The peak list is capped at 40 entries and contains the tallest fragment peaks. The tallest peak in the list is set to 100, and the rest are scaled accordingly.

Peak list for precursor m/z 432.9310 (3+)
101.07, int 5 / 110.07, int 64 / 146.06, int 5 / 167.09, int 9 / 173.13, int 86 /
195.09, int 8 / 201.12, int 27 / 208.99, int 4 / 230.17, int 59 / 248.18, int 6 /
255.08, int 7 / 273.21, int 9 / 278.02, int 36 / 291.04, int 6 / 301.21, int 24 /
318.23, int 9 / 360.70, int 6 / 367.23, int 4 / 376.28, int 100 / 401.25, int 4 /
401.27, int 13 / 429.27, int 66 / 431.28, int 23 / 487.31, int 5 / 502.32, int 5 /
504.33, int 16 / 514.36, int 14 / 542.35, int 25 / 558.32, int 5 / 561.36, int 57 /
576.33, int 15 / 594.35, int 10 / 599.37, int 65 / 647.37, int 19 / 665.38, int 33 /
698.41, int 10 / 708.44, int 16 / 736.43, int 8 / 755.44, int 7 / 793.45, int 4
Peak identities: {"376.28": "y1 +K[TMT6plex]", "504.33": "y2 +Q", "561.36": "y3 +G", "698.41": "y4 +H", "755.44": "y5 +G", "301.21": "b1 +[TMT6plex]-A", "429.27": "b2 +Q", "542.35": "b3 +L", "599.37": "b4 +G", "736.43": "b5 +H", "793.45": "b6 +G", "487.31": "y2-NH3", "273.21": "a1", "401.27": "a2", "514.36": "a3", "708.44": "a5", "167.09": "int GH-CO", "195.09": "int GH", "101.07": "imm Q", "110.07": "imm H", "230.17": "whole tag"}
Ranked matches:
  [TMT6plex]-AQLGHGQK[TMT6plex] [99%]
Modifications: a TMT 6/10/11-plex tag on the N-terminus and a TMT 6/10/11-plex tag on K8; Formula: C51[13C]8H99N15[15N]2O15; Precursor mass error: -0.3 ppm; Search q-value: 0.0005; Protein match: Glucose-6-phosphatase (G6PC3, A0A8C0T0Z4); Location: 276-283; Protein's organism: Canis lupus; Residues whose order the peaks leave open: none

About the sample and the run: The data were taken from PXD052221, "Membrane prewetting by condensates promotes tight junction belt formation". The sample was prepared from Canis lupus familiaris. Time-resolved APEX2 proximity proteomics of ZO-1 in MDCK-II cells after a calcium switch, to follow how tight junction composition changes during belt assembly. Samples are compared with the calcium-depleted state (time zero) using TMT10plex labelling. Experimental condition: strain: MDCK-II. The proteins were cleaved with trypsin. The measurements were made on Orbitrap Fusion Lumos.